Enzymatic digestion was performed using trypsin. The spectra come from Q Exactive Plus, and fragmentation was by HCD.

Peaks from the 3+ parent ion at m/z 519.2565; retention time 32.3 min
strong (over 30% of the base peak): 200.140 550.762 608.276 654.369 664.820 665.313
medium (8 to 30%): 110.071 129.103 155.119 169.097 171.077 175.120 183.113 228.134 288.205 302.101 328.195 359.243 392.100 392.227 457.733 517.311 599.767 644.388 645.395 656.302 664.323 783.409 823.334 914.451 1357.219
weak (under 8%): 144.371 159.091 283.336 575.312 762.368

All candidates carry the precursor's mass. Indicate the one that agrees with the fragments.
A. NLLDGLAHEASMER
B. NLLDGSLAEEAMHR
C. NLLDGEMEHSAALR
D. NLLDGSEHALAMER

Option: C; peptide: NLLDGEMEHSAALR. Match counts for b and y ions: 5 for A, 5 for B, 12 for C and 5 for D.

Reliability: secure
Assignments:
175.120  y1 +R
288.205  y2 +L
359.243  y3 +A
517.311  y5 +SA
654.369  y6 +H
783.409  y7 +E
914.451  y8 +M
457.733  y8 2+
550.762  y10 2+ +GE
608.276  y11 2+ +D
664.820  y12 2+ +L
228.134  b2 +NL
599.767  y11-NH3 2+
656.302  y12-NH3 2+
200.140  a2
302.101  DGE internal
110.071  Imm-H